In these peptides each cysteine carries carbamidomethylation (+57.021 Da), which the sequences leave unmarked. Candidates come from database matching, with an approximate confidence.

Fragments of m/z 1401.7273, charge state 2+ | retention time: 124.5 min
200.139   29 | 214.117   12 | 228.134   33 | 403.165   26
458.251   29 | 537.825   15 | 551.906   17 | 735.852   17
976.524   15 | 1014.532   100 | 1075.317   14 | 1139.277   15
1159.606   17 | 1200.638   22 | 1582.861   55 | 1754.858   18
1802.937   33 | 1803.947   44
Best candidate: NIASVCLEIGYPTLASVPHSVINGYK, probability 60%; alternatively something else, probability 40%
Measured neutral mass: 2801.440 Da
Peak identities:
200.139   29 (a(2)) | 214.117   12 (?) | 228.134   33 (b(2)) | 403.165   26 (int CLE)
458.251   29 (?) | 537.825   15 (?) | 551.906   17 (?) | 735.852   17 (?)
976.524   15 (?) | 1014.532   100 (y(9)) | 1075.317   14 (?) | 1139.277   15 (?)
1159.606   17 (y(21) 2+) | 1200.638   22 (y(11)) | 1582.861   55 (y(15)) | 1754.858   18 (?)
1802.937   33 (y(17)) | 1803.947   44 (y(17) iso1)

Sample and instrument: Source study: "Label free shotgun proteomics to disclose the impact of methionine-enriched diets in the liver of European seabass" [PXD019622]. The sample material stems from Dicentrarchus labrax. Experimental condition: material: liver; time: 85 days of feeding. The sample was digested using trypsin. The data come from Q Exactive.